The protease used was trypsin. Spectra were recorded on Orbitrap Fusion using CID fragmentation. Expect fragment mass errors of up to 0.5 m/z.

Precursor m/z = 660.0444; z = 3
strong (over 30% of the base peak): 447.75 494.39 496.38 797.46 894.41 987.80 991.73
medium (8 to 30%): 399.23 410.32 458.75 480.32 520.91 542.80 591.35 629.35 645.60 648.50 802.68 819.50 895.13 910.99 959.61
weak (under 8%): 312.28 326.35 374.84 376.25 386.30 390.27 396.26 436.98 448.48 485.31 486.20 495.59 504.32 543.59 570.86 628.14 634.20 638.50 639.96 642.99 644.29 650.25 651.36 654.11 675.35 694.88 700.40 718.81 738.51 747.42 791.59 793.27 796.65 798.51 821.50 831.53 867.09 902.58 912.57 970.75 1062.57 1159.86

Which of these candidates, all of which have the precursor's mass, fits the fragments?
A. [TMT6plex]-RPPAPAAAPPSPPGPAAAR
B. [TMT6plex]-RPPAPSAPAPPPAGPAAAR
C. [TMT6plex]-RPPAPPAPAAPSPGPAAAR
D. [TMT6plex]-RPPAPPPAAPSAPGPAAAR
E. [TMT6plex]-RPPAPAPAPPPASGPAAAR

(E)

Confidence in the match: very high
Matched peaks: 386.30 [b1+] | 399.23 [y9++] | 410.32 [b6++] | 447.75 [y10++] | 458.75 [b7++] | 485.31 [y5+] | 494.39 [b8++] | 496.38 [y11++] | 542.80 [b9++] | 591.35 [b10++] | 629.35 [y7+] | 639.96 [b11++] | 651.36 [b4+] | 700.40 [y8+] | 747.42 [b14++] | 797.46 [y9+] | 798.51 [y9+ 13C] | 819.50 [b6+] | 831.53 [b16++] | 867.09 [b17++] | 894.41 [y10+] | 902.58 [b18++] | 959.61 [a8+] | 987.80 [b8+] | 991.73 [y11+] | 1062.57 [y12+]